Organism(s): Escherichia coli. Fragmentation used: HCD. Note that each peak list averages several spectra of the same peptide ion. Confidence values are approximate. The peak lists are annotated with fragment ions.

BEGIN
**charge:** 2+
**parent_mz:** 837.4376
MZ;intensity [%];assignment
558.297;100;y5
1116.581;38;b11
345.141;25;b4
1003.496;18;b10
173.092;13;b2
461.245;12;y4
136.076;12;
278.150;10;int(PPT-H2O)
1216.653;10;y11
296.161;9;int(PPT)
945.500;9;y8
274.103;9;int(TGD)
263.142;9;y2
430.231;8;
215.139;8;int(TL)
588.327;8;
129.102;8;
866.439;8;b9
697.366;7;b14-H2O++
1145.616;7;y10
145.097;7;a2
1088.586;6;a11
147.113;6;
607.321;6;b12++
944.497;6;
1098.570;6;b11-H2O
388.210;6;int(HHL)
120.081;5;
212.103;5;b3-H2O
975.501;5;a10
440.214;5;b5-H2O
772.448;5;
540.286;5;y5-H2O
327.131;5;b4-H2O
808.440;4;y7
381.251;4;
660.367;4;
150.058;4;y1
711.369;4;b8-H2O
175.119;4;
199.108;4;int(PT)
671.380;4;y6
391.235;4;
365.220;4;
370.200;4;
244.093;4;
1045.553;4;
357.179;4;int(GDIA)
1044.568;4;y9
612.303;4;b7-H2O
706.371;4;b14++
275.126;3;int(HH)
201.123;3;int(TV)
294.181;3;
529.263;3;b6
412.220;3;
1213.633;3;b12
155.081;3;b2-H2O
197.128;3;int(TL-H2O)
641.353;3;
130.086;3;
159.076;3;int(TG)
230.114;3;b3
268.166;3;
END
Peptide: ATGDIATVHHLPPTLM
Confidence: near certain, 99%
Could also be: none
Calculated mass: 1672.8607 Da | Intensity explained: 80% | From protein: Outer membrane protein W (ompW, P0A915) | Protein's organism: Escherichia coli